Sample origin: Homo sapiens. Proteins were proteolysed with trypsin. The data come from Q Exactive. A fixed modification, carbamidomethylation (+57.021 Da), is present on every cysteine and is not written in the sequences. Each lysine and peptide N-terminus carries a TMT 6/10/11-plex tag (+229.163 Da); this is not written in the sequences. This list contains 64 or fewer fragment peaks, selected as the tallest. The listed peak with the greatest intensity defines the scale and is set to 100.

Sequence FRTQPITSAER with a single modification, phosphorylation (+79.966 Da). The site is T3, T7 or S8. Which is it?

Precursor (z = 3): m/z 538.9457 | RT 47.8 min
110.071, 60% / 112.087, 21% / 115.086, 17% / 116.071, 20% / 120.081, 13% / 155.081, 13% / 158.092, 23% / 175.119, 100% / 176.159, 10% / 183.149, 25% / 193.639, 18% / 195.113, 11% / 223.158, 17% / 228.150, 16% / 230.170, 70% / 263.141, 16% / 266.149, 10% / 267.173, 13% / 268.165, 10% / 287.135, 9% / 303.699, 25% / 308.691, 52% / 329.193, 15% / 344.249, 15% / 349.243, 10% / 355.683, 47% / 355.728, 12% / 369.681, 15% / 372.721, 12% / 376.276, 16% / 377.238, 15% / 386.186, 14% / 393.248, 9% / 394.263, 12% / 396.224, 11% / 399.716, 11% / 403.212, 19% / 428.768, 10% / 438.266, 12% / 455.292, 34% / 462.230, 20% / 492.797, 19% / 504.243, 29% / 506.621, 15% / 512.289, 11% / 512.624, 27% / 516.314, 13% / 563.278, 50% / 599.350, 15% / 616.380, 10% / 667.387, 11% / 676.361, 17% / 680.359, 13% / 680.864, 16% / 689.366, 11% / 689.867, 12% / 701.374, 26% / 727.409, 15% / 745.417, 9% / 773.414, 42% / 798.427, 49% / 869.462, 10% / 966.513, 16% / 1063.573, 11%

The modification must be on T3, not on T7, to fit y5 at 563.278, y6 at 676.361 and y7 at 773.414. The signal assigned to y4 at 462.230, y5 at 563.278 and y7 at 773.414 is compatible with T3 and not with S8. The modification sits at T3, so the peptide is FRT[+79.9663]QPITSAER.

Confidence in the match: 99%
Peak assignments:
mz,ion
112.09,R-NH3 immonium
120.08,F immonium
158.09,y1-NH3
175.12,y1
230.17,whole tag
267.17,b2++
287.14,y2-NH3
308.69,b3-H3PO4++
349.24,a1
372.72,b4-H3PO4++
377.24,b1
462.23,y4
516.31,b2-NH3
563.28,y5
616.38,b3-H3PO4
676.36,y6
773.41,y7